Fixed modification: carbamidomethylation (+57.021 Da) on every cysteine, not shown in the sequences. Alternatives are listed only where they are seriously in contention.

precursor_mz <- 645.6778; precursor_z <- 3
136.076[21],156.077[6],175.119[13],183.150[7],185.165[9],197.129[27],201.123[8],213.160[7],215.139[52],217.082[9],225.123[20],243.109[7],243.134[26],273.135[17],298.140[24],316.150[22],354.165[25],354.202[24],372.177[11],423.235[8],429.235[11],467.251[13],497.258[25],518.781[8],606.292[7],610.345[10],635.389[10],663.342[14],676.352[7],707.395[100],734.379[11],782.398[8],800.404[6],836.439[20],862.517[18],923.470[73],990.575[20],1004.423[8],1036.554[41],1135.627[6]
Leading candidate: ELELVDTVISEPLGGAHR
P(correct): 99%
Next best: none
Calculated monoisotopic mass: 1934.0109 Da
Precursor mass error: +0.3 ppm
Cleavages seen: 11 of 17
From protein: Acetyl-coenzyme A carboxylase carboxyl transferase subunit alpha (accA, Q7N8N1)
Residues: 260-277
Precursor neutral mass: 1934.012 Da
Stretches of unproven order: E1-L2, L4-V5, D6-T7, G14-H17
Assigned peaks: 175.119 [y1] | 497.258 [y5] | 610.345 [y6] | 707.395 [y7] | 354.202 [y7²⁺] | 836.439 [y8] | 923.470 [y9] | 1036.554 [y10] | 518.781 [y10²⁺] | 1135.627 [y11] | 676.352 [y13²⁺] | 243.134 [b2] | 372.177 [b3] | 800.404 [b7] | 225.123 [b2-H2O] | 354.165 [b3-H2O] | 467.251 [b4-H2O] | 215.139 [a2] | 185.165 [int LV-CO] | 201.123 [int TV] | 213.160 [int LV] | 217.082 [int DT] | 298.140 [int VDT-H2O] | 316.150 [int VDT] | 429.235 [int LVDT]

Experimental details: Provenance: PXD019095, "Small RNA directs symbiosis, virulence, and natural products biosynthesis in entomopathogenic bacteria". Sample organism: Photorhabdus laumondii. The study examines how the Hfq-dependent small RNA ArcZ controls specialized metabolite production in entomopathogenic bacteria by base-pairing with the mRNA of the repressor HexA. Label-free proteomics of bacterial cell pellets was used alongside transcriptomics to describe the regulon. Protease used: trypsin. The experiment used Q Exactive as its mass spectrometer.